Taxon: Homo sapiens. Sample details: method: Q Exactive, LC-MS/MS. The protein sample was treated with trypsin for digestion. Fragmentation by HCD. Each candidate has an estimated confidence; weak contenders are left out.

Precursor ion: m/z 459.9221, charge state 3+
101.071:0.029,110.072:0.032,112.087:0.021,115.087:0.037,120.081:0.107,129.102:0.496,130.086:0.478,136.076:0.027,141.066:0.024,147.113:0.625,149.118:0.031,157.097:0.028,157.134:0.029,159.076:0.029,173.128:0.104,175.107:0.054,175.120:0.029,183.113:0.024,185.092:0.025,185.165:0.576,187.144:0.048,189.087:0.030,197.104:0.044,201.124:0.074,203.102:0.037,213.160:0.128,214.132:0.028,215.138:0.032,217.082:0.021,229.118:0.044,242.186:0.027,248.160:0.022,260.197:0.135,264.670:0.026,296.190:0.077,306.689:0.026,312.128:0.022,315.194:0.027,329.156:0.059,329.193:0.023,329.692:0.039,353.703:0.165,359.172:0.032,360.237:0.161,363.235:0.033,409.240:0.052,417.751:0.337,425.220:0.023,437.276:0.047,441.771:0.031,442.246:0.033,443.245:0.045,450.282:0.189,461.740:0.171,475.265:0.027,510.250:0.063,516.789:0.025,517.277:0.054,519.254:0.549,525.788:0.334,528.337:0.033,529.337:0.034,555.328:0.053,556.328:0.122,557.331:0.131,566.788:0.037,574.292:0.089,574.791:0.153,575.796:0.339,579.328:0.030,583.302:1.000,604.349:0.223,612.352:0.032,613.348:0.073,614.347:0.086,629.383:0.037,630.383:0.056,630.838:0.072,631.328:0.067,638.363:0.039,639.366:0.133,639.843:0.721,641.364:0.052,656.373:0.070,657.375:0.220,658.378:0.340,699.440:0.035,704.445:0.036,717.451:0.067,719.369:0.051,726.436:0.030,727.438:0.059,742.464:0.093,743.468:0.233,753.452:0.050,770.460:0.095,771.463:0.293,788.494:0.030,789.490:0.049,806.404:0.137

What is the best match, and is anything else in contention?
VLDTN(+0.98)DRFLRK, high, 95%

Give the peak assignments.
y1 (147.113), y5²⁺ (360.237), y6²⁺ (417.751), y7²⁺ (475.265), y8²⁺ (525.788), y9²⁺ (583.302), y10²⁺ (639.843), b2 (213.160), y1-H2O (129.102), y1-NH3 (130.086), y6-NH3²⁺ (409.240), y8-NH3²⁺ (517.277), y9-H2O²⁺ (574.292), y9-NH3²⁺ (574.791), y10-H2O²⁺ (630.838), y10-NH3²⁺ (631.328), a2 (185.165), internal DT-CO (189.087), internal LD-CO (201.124), internal DT (217.082), internal LD (229.118), immonium R-NH3 (112.087), immonium F (120.081)